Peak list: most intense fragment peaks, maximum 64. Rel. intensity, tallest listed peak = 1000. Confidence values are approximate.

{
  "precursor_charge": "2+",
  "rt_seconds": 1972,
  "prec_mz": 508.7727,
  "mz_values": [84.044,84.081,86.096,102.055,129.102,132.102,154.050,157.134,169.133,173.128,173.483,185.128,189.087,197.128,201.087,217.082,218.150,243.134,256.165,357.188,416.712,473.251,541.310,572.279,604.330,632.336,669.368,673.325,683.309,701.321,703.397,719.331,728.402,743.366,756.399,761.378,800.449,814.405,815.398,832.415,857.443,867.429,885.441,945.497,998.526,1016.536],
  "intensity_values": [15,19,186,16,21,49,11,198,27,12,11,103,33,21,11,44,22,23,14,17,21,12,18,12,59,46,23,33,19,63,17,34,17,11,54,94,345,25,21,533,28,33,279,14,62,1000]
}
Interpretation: ALAERQSEL 0.99
Mods: none
Elemental formula: C42H73N13O16
Bond coverage: 8 of 8
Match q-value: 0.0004
Taxon: Homo sapiens
Order not fixed by the main ion series: none
Assignments: {"84.04": "imm(E-H2O)", "86.10": "imm(L/I)", "102.06": "imm(E)", "132.10": "y1", "157.13": "a2", "185.13": "b2", "189.09": "internal-SE-CO", "201.09": "internal-AE", "217.08": "internal-SE", "243.13": "y2-H2O", "256.17": "b3", "357.19": "internal-AER", "416.71": "y7²⁺", "473.25": "y8²⁺", "541.31": "b5", "632.34": "y5", "669.37": "b6", "728.40": "a7", "743.37": "y6-H2O", "756.40": "b7", "761.38": "y6", "814.41": "y7-H2O", "832.42": "y7", "857.44": "a8", "867.43": "b8-H2O", "885.44": "b8", "945.50": "y8", "1016.54": "prec"}

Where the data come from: This sample is of Homo sapiens origin. The sample: run type: fraction series; strain: SK-N-MC expressing HLA-A*02:01; material: cells; health: Ewing sarcoma; treatment: untreated; extract: HLA class I peptides (bb7.2 immunoprecipitation); fraction: 2. Digestion: none; peptides measured without protease treatment. Acquisition instrument: Orbitrap Fusion.